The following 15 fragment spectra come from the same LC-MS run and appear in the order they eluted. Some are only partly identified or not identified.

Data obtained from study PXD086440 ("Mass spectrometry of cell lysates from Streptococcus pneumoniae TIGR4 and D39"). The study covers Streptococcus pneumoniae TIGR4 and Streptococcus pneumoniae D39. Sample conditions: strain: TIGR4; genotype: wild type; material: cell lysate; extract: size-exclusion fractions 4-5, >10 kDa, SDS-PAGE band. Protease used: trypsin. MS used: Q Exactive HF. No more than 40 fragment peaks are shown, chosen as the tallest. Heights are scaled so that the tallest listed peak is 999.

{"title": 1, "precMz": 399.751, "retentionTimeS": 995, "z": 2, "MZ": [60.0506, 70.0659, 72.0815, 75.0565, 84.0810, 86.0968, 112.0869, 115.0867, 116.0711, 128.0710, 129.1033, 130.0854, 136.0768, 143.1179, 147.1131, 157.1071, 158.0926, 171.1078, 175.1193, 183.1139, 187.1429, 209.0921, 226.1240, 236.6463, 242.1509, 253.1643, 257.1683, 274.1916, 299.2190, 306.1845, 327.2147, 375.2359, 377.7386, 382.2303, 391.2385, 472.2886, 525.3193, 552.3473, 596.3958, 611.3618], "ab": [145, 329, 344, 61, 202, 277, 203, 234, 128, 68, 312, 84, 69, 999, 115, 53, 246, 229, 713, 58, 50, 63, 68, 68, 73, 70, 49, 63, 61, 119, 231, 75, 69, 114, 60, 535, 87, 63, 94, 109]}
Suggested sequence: GIRPTVR
Match confidence: 90%
Competing matches: n/a
Modified residues: none
Peaks accounted for: {"175.1193": "y(1) +R", "274.1916": "y(2) +V", "375.2359": "y(3) +T", "472.2886": "y(4) +P", "236.6463": "y(4) 2+", "327.2147": "b(3) +GIR", "525.3193": "b(5) +PT", "157.1071": "y(1)-H2O", "158.0926": "y(1)-NH3", "611.3618": "y(5)-NH3", "306.1845": "y(5)-NH3 2+", "143.1179": "a(2)", "299.2190": "a(3)", "391.2385": "p-NH3 2+", "70.0659": "immonium P", "72.0815": "immonium V", "86.0968": "immonium L/I", "112.0869": "immonium R-NH3"}

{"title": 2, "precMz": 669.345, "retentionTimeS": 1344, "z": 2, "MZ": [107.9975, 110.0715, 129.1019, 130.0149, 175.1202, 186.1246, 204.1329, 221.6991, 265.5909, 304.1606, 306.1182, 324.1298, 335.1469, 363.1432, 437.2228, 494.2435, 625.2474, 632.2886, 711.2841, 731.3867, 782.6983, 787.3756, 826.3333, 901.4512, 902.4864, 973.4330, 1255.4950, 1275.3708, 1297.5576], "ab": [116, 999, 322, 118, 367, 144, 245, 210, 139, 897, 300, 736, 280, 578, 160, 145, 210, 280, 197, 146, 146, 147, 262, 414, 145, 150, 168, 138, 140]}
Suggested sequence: GEHIGLVGANGEGK
Match confidence: 90%
Competing matches: n/a
Modified residues: none
Peaks accounted for: {"204.1329": "y(2) +GK", "632.2886": "y(7)", "324.1298": "b(3) +GEH", "437.2228": "b(4) +I", "494.2435": "b(5) +G", "129.1019": "y(1)-H2O", "186.1246": "y(2)-H2O", "306.1182": "b(3)-H2O", "110.0715": "immonium H"}

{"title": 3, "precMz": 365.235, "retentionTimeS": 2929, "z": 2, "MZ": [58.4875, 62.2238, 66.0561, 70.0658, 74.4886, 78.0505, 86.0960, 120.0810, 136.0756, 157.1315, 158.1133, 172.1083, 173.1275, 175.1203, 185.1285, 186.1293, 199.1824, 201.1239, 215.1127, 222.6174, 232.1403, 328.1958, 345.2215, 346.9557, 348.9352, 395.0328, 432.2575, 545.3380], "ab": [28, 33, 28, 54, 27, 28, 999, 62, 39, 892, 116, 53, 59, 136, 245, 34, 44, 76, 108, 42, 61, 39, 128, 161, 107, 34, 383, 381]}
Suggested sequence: ALLSIGR
Match confidence: 99%
Competing matches: n/a
Modified residues: none
Peaks accounted for: {"175.1203": "y(1) +R", "232.1403": "y(2) +G", "345.2215": "y(3) +I", "432.2575": "y(4) +S", "545.3380": "y(5) +L", "185.1285": "b(2) +AL", "215.1127": "y(2)-NH3", "328.1958": "y(3)-NH3", "157.1315": "a(2)", "173.1275": "int. LS-CO", "201.1239": "int. LS", "86.0960": "immonium L/I"}

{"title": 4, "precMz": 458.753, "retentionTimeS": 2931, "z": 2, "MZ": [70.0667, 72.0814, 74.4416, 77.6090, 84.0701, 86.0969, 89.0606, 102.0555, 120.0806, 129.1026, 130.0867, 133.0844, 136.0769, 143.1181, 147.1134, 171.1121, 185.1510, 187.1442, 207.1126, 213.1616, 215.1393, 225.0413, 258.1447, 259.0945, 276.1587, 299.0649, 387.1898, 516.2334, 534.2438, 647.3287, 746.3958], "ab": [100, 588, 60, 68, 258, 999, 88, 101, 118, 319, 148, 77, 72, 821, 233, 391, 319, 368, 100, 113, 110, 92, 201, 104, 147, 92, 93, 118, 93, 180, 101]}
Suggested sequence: GLVLEEEK
Match confidence: 99%
Competing matches: n/a
Modified residues: none
Peaks accounted for: {"147.1134": "y(1) +K", "276.1587": "y(2) +E", "534.2438": "y(4) +EE", "647.3287": "y(5) +L", "746.3958": "y(6) +V", "171.1121": "b(2) +GL", "129.1026": "y(1)-H2O", "130.0867": "y(1)-NH3", "258.1447": "y(2)-H2O", "387.1898": "y(3)-H2O", "516.2334": "y(4)-H2O", "143.1181": "a(2)", "213.1616": "int. LV", "259.0945": "int. EE", "72.0814": "immonium V", "86.0969": "immonium L/I", "102.0555": "immonium E"}

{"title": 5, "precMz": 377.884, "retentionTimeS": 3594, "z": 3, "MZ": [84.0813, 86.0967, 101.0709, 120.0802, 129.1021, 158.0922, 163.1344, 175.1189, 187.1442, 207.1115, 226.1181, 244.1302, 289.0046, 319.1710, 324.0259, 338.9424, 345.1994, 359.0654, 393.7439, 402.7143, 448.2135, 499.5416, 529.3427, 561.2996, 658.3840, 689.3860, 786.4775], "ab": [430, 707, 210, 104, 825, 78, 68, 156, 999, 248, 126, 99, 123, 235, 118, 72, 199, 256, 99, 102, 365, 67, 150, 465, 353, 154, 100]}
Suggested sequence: TLLDKLEGSR
Match confidence: 99%
Competing matches: n/a
Modified residues: none
Peaks accounted for: {"175.1189": "y(1) +R", "319.1710": "y(3) +GS", "448.2135": "y(4) +E", "561.2996": "y(5) +L", "689.3860": "y(6) +K", "345.1994": "y(6) 2+", "402.7143": "y(7) 2+ +D", "158.0922": "y(1)-NH3", "187.1442": "a(2)", "244.1302": "int. DK", "84.0813": "immonium K-NH3", "86.0967": "immonium L/I"}

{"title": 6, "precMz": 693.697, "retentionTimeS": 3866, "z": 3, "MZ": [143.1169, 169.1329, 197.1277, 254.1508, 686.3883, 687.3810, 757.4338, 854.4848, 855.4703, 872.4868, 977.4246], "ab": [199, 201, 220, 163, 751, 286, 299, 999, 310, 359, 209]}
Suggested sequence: GIGGEHGIDKFNPAGVIQNR
Match confidence: 60%
Competing matches: something else, probability 40%
Peaks accounted for: {"686.3883": "y(6)", "757.4338": "y(7) +A", "854.4848": "y(8) +P", "143.1169": "a(2)"}

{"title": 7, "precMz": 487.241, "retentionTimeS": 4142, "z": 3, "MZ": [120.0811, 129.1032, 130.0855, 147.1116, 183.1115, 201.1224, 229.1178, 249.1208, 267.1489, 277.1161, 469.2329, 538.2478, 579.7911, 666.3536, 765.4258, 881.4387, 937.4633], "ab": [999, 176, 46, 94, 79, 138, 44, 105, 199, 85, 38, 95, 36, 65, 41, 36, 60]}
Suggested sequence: FFEVGDVKDFEK
Match confidence: 90%
Competing matches: n/a
Modified residues: none
Peaks accounted for: {"147.1116": "y(1) +K", "538.2478": "y(4) +DFE", "666.3536": "y(5) +K", "765.4258": "y(6) +V", "937.4633": "y(8) +GD", "469.2329": "y(8) 2+", "129.1032": "y(1)-H2O", "130.0855": "y(1)-NH3", "267.1489": "a(2)", "201.1224": "int. EV-CO", "229.1178": "int. EV", "249.1208": "int. FE-CO", "277.1161": "int. FE", "120.0811": "immonium F"}

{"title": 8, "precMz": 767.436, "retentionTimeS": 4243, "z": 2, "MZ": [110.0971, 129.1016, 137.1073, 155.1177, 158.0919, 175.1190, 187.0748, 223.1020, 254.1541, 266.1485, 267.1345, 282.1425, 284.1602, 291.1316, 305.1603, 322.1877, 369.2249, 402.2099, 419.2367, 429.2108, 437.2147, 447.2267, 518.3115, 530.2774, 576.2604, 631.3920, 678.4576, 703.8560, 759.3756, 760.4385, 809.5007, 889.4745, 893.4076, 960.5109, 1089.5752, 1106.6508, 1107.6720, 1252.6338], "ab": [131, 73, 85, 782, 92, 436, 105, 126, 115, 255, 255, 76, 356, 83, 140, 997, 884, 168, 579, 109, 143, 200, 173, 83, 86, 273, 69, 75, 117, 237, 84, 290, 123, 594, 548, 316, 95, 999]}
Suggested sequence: EGIQPTVILVDPPR
Match confidence: 90%
Competing matches: n/a
Modified residues: none
Peaks accounted for: {"175.1190": "y(1) +R", "369.2249": "y(3) +PP", "809.5007": "y(7)", "1106.6508": "y(10) +PTV", "187.0748": "b(2) +EG", "158.0919": "y(1)-NH3", "282.1425": "b(3)-H2O"}

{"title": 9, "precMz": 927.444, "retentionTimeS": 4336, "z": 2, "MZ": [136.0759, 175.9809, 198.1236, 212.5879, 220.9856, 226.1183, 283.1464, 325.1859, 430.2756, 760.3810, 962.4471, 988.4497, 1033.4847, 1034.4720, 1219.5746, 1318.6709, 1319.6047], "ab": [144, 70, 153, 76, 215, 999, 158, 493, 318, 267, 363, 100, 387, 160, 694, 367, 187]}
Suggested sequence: YFPQVWASDNTDAIAR
Match confidence: 90%
Competing matches: n/a
Modified residues: none
Peaks accounted for: {"430.2756": "y(4)", "760.3810": "y(7) +NTD", "962.4471": "y(9) +SD", "1033.4847": "y(10) +A", "1219.5746": "y(11) +W", "283.1464": "a(2)", "198.1236": "int. PQ-CO", "226.1183": "int. PQ", "325.1859": "int. PQV", "136.0759": "immonium Y"}

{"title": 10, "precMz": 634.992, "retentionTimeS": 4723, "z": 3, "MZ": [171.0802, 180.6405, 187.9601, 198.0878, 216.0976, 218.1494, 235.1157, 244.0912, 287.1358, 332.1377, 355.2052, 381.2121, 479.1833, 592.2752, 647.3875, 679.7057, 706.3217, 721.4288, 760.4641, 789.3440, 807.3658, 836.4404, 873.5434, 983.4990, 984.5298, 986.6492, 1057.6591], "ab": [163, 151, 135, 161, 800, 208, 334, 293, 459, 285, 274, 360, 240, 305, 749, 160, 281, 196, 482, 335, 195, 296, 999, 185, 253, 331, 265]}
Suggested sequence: HPDEINTLFDGAIVYAK
Match confidence: 99%
Competing matches: n/a
Modified residues: none
Peaks accounted for: {"218.1494": "y(2) +AK", "381.2121": "y(3) +Y", "721.4288": "y(7)", "836.4404": "y(8) +D", "235.1157": "b(2) +HP", "479.1833": "b(4) +DE", "592.2752": "b(5) +I", "706.3217": "b(6) +N", "807.3658": "b(7) +T", "647.3875": "y(6)-NH3", "332.1377": "b(3)-H2O", "789.3440": "b(7)-H2O", "198.0878": "int. NT-H2O", "216.0976": "int. NT", "244.0912": "int. DGA"}

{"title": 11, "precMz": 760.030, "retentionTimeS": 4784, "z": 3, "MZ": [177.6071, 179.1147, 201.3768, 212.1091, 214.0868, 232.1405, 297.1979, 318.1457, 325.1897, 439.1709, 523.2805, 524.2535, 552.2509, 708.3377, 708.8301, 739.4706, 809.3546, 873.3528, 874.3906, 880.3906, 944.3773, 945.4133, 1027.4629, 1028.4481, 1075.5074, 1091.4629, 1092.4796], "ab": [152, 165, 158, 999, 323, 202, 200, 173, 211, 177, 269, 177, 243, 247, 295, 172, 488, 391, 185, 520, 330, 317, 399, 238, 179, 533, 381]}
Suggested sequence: ISFM(+15.99)GIPTPNIFAGGENM(+15.99)HGR
Match confidence: 90%
Competing matches: n/a
Modified residues: oxidation on M4 and oxidation on M18
Peaks accounted for: {"232.1405": "y(2) +GR", "873.3528": "y(8)", "1091.4629": "y(10) +FA", "708.3377": "y(13) 2+ +PNI", "552.2509": "b(5)", "524.2535": "a(5)"}

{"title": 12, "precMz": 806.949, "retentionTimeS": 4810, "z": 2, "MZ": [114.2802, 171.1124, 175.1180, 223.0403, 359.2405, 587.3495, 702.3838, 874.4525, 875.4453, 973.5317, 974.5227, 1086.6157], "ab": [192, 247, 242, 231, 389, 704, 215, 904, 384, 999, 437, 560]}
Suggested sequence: VAAGDLLVTADLDAIR
Match confidence: 99%
Competing matches: n/a
Modified residues: none
Peaks accounted for: {"175.1180": "y(1) +R", "359.2405": "y(3) +AI", "587.3495": "y(5) +LD", "702.3838": "y(6) +D", "874.4525": "y(8) +TA", "973.5317": "y(9) +V", "1086.6157": "y(10) +L", "171.1124": "b(2) +VA"}

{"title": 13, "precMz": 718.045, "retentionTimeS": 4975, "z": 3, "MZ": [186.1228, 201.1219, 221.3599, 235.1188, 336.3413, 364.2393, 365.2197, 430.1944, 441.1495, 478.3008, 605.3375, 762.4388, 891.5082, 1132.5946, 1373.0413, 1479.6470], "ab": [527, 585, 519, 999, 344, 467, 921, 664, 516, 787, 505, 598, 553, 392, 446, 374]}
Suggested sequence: GKEDPHAWLNLENGIIFAK
Match confidence: 90%
Competing matches: n/a
Modified residues: none
Peaks accounted for: {"365.2197": "y(3) +FAK", "478.3008": "y(4) +I", "762.4388": "y(7) +NGI", "891.5082": "y(8) +E", "186.1228": "b(2) +GK", "430.1944": "b(4) +ED", "201.1219": "y(2)-NH3", "235.1188": "int. PH"}

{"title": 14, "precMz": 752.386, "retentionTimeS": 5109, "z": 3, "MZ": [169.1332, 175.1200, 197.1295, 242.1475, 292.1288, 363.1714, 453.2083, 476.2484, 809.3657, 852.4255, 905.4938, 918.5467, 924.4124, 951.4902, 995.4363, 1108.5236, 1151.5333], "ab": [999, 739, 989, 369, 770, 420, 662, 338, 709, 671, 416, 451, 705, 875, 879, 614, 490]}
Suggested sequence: KFQGIDYVPVIADIQDYDR
Match confidence: 90%
Competing matches: n/a
Modified residues: none
Peaks accounted for: {"175.1200": "y(1) +R", "453.2083": "y(3) +YD", "809.3657": "y(6) +IQD", "924.4124": "y(7) +D", "995.4363": "y(8) +A", "1108.5236": "y(9) +I", "852.4255": "b(7)", "951.4902": "b(8) +V", "476.2484": "b(8) 2+", "169.1332": "int. VP-CO", "197.1295": "int. VP", "242.1475": "int. IQ"}

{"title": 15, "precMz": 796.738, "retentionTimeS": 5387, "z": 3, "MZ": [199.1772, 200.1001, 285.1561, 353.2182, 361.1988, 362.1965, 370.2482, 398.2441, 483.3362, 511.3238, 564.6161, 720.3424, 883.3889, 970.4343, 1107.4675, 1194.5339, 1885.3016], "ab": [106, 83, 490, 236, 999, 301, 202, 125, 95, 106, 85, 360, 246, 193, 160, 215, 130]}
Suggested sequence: LGNLLLAQEEISHSYPFDWR
Match confidence: 90%
Competing matches: n/a
Modified residues: none
Peaks accounted for: {"361.1988": "y(2) +WR", "720.3424": "y(5) +PFD", "970.4343": "y(7) +SY", "1194.5339": "y(9) +SH", "285.1561": "b(3) +LGN", "398.2441": "b(4) +L", "511.3238": "b(5) +L", "370.2482": "a(4)"}